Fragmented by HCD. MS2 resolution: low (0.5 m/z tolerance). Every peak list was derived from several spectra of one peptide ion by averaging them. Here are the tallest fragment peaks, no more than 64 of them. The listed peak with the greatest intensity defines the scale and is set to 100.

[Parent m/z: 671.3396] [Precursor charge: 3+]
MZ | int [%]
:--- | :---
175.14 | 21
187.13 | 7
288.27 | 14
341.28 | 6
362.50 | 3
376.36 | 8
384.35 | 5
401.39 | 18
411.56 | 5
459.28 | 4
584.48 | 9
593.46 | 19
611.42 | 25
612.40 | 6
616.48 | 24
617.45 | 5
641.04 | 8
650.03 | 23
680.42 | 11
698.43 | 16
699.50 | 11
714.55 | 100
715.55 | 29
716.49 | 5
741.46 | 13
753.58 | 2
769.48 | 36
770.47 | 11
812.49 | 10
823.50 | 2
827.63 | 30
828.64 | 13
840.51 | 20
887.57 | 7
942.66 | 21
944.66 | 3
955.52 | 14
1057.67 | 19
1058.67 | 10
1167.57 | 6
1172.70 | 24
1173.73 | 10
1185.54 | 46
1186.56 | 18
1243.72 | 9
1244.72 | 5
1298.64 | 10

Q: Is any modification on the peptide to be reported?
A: No, none to report.

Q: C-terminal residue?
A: R, arginine.

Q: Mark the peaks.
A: {"714.55": "y6", "1185.54": "b13", "769.48": "b9", "827.63": "y7", "715.55": "y6 13C", "611.42": "b7", "1172.70": "y10", "650.03": "b14(2+)", "942.66": "y8", "175.14": "y1", "840.51": "b10", "1057.67": "y9", "593.46": "b13(2+) or b7-H2O", "1186.56": "b13 13C", "401.39": "y3", "698.43": "b8", "288.27": "y2", "955.52": "b11", "741.46": "a9", "828.64": "y7 13C", "680.42": "b8-H2O", "770.47": "b9 13C", "1173.73": "y10 13C", "1058.67": "y9 13C", "1298.64": "b14", "1243.72": "y11", "584.48": "b13-H2O(2+)", "641.04": "b14-H2O(2+)", "612.40": "b7 13C", "1167.57": "b13-H2O", "1244.72": "y11 13C", "384.35": "y3-NH3", "823.50": "b10-NH3"}

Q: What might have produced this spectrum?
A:
1. GRPGAGDSAADDDLVDVLLR	very strong, 99%

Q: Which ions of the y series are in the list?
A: y1, y2, y3, y6, y7, y8, y9, y10 and y11.

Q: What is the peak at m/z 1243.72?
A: m/z 1243.72, ion y11, the last 11 residues (ADDDLVDVLLR), charge 1+.

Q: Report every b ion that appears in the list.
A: b7, b8, b9, b10, b11, b13 and b14.